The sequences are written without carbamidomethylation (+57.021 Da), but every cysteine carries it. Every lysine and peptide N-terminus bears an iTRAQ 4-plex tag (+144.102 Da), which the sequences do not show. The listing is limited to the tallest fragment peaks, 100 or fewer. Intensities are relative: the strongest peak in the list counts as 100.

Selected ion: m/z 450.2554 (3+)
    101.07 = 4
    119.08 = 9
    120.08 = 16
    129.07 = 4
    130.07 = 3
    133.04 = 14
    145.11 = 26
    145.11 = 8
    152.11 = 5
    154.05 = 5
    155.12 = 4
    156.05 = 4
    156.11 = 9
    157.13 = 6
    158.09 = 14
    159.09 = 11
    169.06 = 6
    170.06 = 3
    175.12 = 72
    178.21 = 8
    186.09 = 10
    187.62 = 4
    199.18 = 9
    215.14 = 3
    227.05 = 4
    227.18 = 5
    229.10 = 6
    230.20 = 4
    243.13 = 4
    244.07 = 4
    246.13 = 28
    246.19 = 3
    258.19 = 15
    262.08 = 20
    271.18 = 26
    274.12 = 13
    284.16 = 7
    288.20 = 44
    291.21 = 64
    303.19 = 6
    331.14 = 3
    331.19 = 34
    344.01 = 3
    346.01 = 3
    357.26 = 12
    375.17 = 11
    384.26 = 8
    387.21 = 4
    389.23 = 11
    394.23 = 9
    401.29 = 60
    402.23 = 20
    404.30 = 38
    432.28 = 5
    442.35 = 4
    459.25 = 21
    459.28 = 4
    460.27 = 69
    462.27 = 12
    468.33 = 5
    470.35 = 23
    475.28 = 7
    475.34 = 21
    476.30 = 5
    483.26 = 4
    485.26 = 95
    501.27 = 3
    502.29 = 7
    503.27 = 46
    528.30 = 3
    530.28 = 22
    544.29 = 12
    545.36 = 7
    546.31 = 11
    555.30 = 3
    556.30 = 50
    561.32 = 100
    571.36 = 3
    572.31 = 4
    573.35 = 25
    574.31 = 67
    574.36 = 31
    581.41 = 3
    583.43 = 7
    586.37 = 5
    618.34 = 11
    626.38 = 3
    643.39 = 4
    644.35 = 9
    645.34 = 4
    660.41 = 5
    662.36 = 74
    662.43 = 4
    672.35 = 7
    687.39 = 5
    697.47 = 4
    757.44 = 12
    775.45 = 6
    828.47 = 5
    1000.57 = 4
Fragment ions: 175.12 y1 | 288.20 y2 | 401.29 y3 | 561.32 y4 | 662.36 y5 | 775.45 y6 | 331.19 b1 | 402.23 b2 | 503.27 b3 | 574.31 b4 | 687.39 b5 | 158.09 y1-NH3 | 271.18 y2-NH3 | 384.26 y3-NH3 | 544.29 y4-NH3 | 644.35 y5-H2O | 645.34 y5-NH3 | 757.44 y6-H2O | 828.47 y7-H2O | 1000.57 y9-H2O | 501.27 y9-NH3^2 | 485.26 b3-H2O | 556.30 b4-H2O | 303.19 a1 | 475.28 a3 | 546.31 a4 | 199.18 int(LL-CO) | 215.14 int(LT) | 227.18 int(LL) | 244.07 int(TC-H2O) | 246.13 int(CL-CO) | 262.08 int(TC) | 274.12 int(CL) | 375.17 int(LTC) | 387.21 int(CLL) | 133.04 C(cam) immonium | 159.09 W immonium | 145.11 cleaved tag
Peptide candidates:
1. WATALTCLLR	almost certain, 99%
Modifications: only the fixed ones
Elemental formula: C58[13C]3H101N16[15N]O15S
Calculated monoisotopic mass: 1347.7455 Da
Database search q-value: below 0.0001
Protein's organism: Mus musculus
Precursor neutral mass: 1347.744 Da

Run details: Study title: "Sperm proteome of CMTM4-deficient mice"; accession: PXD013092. Material from Mus musculus was analysed. The sample: material: sperm; itraq mix: Cmtm4 knockout and wild type. The peptides come from proteins digested with trypsin. Mass spectrometer: Q Exactive.